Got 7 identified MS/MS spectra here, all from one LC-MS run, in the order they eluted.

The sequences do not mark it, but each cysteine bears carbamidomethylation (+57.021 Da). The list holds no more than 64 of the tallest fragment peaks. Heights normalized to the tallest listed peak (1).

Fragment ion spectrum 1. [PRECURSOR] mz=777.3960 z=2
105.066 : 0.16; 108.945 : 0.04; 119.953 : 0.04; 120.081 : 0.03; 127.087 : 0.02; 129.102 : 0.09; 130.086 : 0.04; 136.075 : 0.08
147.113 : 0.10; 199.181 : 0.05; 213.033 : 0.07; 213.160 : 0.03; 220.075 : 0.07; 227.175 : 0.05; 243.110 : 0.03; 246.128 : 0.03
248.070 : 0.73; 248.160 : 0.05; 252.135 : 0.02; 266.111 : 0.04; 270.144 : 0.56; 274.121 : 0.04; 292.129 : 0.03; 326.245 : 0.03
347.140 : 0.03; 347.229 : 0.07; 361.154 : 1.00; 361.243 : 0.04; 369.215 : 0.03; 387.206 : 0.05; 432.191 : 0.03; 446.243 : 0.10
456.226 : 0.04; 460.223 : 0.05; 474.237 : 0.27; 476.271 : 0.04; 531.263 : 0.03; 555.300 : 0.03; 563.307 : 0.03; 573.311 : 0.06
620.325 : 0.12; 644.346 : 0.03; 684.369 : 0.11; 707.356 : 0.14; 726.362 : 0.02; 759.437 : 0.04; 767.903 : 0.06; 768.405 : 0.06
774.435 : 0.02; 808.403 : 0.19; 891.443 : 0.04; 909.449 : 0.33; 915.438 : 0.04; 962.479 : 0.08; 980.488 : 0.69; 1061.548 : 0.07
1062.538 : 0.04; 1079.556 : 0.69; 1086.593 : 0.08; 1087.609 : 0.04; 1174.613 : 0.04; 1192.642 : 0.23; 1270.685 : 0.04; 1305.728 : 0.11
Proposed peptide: SCLIVATTSGSESIK isolated at M+1 99%
Peak annotations: 147.113 y1, 347.229 y3, 476.271 y4, 563.307 y5, 620.325 y6, 707.356 y7, 808.403 y8, 909.449 y9, 980.488 y10, 1079.556 y11, 1192.642 y12, 1305.728 y13, 248.070 b2, 361.154 b3, 474.237 b4, 573.311 b5, 644.346 b6, 129.102 y1-H2O, 130.086 y1-NH3, 891.443 y9-H2O, 962.479 y10-H2O, 1061.548 y11-H2O, 1062.538 y11-NH3, 456.226 b4-H2O, 555.300 b5-H2O, 220.075 a2, 446.243 a4, 199.181 internal LI-CO, 213.160 internal IV, 227.175 internal LI, 246.128 internal CL-CO, 274.121 internal CL, 326.245 internal LIV, 387.206 internal CLI

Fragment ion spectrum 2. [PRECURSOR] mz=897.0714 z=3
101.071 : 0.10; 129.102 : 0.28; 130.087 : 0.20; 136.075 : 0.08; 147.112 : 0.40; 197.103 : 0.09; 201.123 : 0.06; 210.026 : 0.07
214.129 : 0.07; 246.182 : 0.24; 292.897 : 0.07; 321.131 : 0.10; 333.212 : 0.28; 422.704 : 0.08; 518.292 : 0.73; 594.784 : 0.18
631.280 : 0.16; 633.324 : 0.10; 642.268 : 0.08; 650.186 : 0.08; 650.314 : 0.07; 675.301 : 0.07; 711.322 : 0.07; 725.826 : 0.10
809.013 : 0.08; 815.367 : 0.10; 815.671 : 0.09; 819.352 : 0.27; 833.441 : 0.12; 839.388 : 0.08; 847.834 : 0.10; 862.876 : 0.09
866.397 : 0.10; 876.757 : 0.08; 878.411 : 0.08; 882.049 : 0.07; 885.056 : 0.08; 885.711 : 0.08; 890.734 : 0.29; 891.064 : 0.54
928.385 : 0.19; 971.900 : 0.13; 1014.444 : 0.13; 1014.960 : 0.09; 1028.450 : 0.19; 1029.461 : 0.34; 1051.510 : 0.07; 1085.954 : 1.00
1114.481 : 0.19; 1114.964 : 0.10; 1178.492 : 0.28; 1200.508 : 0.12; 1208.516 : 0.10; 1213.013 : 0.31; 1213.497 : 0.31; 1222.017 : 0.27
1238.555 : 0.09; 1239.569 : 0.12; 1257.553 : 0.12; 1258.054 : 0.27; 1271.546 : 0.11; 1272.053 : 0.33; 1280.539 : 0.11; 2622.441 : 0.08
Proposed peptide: GRSGGSEGRCLACTGMSMSLDGQSVK isolated at M+1 99%
Peak annotations: 147.112 y1, 246.182 y2, 333.212 y3, 518.292 y5, 633.324 y6, 833.441 y8, 1051.510 y10, 1239.569 y12, 1029.461 y19^2, 214.129 b2, 631.280 b7, 422.704 b9^2, 594.784 b12^2, 819.352 b16^2, 862.876 b17^2, 928.385 b18^2, 971.900 b19^2, 1028.450 b20^2, 1085.954 b21^2, 1114.481 b22^2, 1178.492 b23^2, 1222.017 b24^2, 1271.546 b25^2, 129.102 y1-H2O, 130.087 y1-NH3, 197.103 b2-NH3, 1213.013 b24-H2O^2, 1213.497 b24-NH3^2, 890.734 p-H2O^3, 891.064 p-NH3^3, 201.123 internal SL, 101.071 immonium Q, 1272.053 b25^2 13C

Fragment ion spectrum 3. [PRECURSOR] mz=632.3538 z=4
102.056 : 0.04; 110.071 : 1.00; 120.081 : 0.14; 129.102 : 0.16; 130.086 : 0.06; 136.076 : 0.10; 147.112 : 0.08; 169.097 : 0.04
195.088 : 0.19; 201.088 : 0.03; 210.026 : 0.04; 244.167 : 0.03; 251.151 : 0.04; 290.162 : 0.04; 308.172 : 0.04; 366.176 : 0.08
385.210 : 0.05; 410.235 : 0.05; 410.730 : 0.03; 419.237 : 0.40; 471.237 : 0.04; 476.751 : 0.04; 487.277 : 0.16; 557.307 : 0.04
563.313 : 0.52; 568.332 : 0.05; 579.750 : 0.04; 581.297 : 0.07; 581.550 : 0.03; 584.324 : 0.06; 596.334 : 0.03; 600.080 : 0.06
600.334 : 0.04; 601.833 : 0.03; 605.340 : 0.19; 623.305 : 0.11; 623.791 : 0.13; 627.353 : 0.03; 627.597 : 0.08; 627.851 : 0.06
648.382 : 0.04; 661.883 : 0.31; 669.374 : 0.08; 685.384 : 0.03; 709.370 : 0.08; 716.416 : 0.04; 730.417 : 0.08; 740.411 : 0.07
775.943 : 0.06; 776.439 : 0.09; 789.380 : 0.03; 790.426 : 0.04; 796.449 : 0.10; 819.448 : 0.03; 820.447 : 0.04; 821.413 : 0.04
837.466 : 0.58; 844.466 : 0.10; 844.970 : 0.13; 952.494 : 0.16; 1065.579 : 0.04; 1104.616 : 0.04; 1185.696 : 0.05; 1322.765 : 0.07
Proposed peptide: HGLYLPTRVTAIHIDPATHRQK isolated at M+2 99%
Peak annotations: 147.112 y1, 568.332 y4, 669.374 y5, 740.411 y6, 837.466 y7, 419.237 y7^2, 952.494 y8, 476.751 y8^2, 1065.579 y9, 685.384 y18^3, 796.449 y21^3, 195.088 b2, 308.172 b3, 471.237 b4, 584.324 b5, 605.340 b11^2, 1322.765 b12, 661.883 b12^2, 730.417 b13^2, 487.277 b13^3, 844.466 b15^2, 563.313 b15^3, 129.102 y1-H2O, 130.086 y1-NH3, 819.448 y7-H2O, 820.447 y7-NH3, 410.235 y7-H2O^2, 410.730 y7-NH3^2, 290.162 b3-H2O, 596.334 b11-H2O^2, 627.353 p-H2O^4, 627.597 p-NH3^4, 169.097 internal PA, 251.151 internal IH, 366.176 internal HID, 110.071 immonium H, 136.076 immonium Y, 627.851 p-NH3^4 13C, 844.970 b15^2 13C

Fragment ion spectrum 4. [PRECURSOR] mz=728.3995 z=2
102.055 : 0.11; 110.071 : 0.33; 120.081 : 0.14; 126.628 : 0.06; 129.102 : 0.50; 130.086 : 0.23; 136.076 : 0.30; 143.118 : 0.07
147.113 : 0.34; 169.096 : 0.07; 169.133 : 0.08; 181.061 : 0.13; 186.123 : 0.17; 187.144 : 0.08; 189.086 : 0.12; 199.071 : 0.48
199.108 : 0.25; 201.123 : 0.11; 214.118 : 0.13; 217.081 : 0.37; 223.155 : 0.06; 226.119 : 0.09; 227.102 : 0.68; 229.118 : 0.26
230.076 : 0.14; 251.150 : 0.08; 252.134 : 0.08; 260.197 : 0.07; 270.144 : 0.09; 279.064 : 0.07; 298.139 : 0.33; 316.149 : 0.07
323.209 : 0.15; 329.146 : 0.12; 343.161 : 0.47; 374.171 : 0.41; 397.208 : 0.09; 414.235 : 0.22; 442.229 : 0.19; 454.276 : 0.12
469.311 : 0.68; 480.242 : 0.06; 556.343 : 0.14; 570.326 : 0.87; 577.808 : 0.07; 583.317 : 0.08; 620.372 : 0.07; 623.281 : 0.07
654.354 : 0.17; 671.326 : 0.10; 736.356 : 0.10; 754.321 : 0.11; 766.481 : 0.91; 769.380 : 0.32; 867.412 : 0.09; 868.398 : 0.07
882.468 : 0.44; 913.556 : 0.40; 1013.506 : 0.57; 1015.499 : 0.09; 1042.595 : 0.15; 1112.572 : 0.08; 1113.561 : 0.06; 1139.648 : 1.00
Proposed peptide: ESVPEFPLSPPKK isolated at M+1 99%
Peak annotations: 147.113 y1, 469.311 y4, 556.343 y5, 766.481 y7, 913.556 y8, 1042.595 y9, 1139.648 y10, 570.326 y10^2, 217.081 b2, 316.149 b3, 129.102 y1-H2O, 130.086 y1-NH3, 199.071 b2-H2O, 298.139 b3-H2O, 102.055 a1, 189.086 a2, 199.108 internal PE-CO, 201.123 internal LS, 227.102 internal PE, 323.209 internal PPK, 374.171 internal PEF, 620.372 internal PLSPPK, 120.081 immonium F

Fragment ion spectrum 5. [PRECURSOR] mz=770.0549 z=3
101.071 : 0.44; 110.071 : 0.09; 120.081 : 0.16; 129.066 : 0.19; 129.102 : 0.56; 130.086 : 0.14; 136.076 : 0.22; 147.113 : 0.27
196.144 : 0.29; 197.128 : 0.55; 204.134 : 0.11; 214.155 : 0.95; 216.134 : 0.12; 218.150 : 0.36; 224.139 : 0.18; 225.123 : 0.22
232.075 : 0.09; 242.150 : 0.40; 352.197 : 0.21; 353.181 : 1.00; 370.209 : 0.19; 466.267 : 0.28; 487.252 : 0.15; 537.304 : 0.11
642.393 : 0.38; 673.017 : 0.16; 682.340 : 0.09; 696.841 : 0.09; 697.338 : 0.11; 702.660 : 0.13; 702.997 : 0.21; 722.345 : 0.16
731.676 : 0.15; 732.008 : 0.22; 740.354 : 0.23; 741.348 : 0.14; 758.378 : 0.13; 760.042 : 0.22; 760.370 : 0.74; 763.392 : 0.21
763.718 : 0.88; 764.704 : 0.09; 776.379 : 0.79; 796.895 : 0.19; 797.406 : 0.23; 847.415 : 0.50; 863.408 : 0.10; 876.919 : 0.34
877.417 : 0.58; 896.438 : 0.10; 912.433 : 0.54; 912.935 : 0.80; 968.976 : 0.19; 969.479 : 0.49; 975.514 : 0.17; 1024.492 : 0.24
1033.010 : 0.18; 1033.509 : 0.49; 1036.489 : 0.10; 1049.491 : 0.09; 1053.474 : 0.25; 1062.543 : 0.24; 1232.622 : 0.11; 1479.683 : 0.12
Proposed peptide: QIQLACLSCGLSKAPSSSAEAK isolated at M+2 99%
Peak annotations: 147.113 y1, 218.150 y2, 776.379 y8, 847.415 y9, 975.514 y10, 1062.543 y11, 696.841 y14^2, 740.354 y15^2, 796.895 y16^2, 876.919 y17^2, 912.433 y18^2, 968.976 y19^2, 1033.010 y20^2, 242.150 b2, 370.209 b3, 129.102 y1-H2O, 130.086 y1-NH3, 487.252 y5-H2O, 1024.492 y20-NH3^2, 224.139 b2-H2O, 225.123 b2-NH3, 352.197 b3-H2O, 353.181 b3-NH3, 466.267 b4-NH3, 537.304 b5-NH3, 697.338 b6-NH3, 1036.489 b20-NH3^2, 101.071 a1, 214.155 a2, 763.392 p-H2O^3, 763.718 p-NH3^3, 216.134 internal SK, 232.075 internal AC, 877.417 y17^2 13C, 912.935 y18^2 13C, 969.479 y19^2 13C, 1033.509 y20^2 13C

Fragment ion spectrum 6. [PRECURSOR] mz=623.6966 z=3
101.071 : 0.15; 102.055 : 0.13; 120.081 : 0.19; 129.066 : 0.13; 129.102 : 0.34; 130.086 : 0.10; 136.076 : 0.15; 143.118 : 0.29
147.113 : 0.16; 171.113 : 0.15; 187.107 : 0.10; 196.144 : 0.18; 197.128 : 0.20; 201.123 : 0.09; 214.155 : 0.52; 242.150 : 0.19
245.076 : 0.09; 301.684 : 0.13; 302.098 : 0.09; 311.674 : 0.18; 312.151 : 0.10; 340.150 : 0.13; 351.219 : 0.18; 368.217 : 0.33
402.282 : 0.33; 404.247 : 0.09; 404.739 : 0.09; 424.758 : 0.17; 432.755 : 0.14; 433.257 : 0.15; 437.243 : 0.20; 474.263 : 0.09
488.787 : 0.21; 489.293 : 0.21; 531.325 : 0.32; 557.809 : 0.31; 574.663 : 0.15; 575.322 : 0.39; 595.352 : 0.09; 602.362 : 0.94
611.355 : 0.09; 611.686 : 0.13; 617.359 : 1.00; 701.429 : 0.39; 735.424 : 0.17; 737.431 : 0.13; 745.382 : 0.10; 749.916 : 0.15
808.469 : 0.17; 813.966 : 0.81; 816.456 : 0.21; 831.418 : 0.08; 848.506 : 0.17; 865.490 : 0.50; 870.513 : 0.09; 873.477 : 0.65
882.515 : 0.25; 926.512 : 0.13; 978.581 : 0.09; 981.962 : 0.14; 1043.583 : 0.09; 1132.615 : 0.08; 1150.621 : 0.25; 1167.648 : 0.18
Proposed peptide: QISVRGLAGLGDVAEVRK isolated at M+1 99%
Peak annotations: 147.113 y1, 402.282 y3, 531.325 y4, 602.362 y5, 301.684 y5^2, 701.429 y6, 351.219 y6^2, 816.456 y7, 873.477 y8, 437.243 y8^2, 1043.583 y10, 557.809 y11^2, 813.966 y16^2, 870.513 y17^2, 242.150 b2, 882.515 b9, 1167.648 b12, 129.102 y1-H2O, 130.086 y1-NH3, 737.431 b7-NH3, 808.469 b8-NH3, 404.247 b8-H2O^2, 404.739 b8-NH3^2, 865.490 b9-NH3, 432.755 b9-H2O^2, 978.581 b10-NH3, 489.293 b10-H2O^2, 1150.621 b12-NH3, 575.322 b12-H2O^2, 101.071 a1, 214.155 a2, 617.359 p-H2O^3, 129.066 internal AG, 143.118 internal GL-CO, 171.113 internal GL, 187.107 internal SV, 201.123 internal IS, 102.055 immonium E, 433.257 b9-H2O^2 13C

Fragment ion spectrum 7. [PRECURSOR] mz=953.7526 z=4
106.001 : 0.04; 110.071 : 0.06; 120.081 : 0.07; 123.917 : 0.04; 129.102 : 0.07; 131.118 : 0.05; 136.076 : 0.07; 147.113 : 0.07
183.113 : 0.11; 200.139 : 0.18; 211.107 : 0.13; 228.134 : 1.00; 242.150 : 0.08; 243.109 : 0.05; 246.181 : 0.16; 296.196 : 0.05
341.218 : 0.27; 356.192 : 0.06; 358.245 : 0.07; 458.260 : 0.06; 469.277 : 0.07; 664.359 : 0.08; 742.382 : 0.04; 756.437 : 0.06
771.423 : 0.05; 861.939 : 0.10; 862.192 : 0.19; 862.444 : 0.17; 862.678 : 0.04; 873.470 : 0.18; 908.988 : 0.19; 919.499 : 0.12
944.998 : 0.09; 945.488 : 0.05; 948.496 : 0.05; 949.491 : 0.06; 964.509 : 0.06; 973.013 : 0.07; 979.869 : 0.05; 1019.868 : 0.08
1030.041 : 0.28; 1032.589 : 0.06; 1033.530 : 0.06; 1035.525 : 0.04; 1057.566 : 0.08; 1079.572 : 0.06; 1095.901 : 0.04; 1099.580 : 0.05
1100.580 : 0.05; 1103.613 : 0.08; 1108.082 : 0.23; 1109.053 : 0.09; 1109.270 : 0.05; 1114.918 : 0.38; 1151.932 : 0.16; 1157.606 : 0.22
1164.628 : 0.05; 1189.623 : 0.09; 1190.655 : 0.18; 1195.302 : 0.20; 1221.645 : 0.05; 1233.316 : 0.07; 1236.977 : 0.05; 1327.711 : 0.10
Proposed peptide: INLQGDIVDRGSTNLGVNQAGFTLHSAIYAARPDVK isolated at M+1 99%
Peak annotations: 147.113 y1, 246.181 y2, 458.260 y4, 756.437 y7, 919.499 y8, 1032.589 y9, 1103.613 y10, 1190.655 y11, 1327.711 y12, 664.359 y12^2, 771.423 y14^2, 873.470 y16^2, 908.988 y17^2, 973.013 y18^2, 1030.041 y19^2, 1079.572 y20^2, 1108.082 y21^2, 1164.628 y22^2, 1221.645 y23^2, 948.496 y27^3, 1019.868 y29^3, 1057.566 y30^3, 1095.901 y31^3, 1114.918 y32^3, 1157.606 y33^3, 1195.302 y34^3, 1233.316 y35^3, 228.134 b2, 341.218 b3, 469.277 b4, 742.382 b14^2, 1033.530 b20^2, 129.102 y1-H2O, 964.509 y18-NH3^2, 1099.580 y21-NH3^2, 211.107 b2-NH3, 200.139 a2, 242.150 internal LQ, 243.109 internal NQ, 356.192 internal NLQ, 110.071 immonium H, 120.081 immonium F, 136.076 immonium Y

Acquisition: The sample derives from Homo sapiens. Experimental condition: material: brain; extract: sarkosyl-insoluble fraction; clinical group: Parkinson's disease; method: label-free LC-MS/MS, Q Exactive Plus. Enzymatic digestion was performed using trypsin. Frag. method: HCD.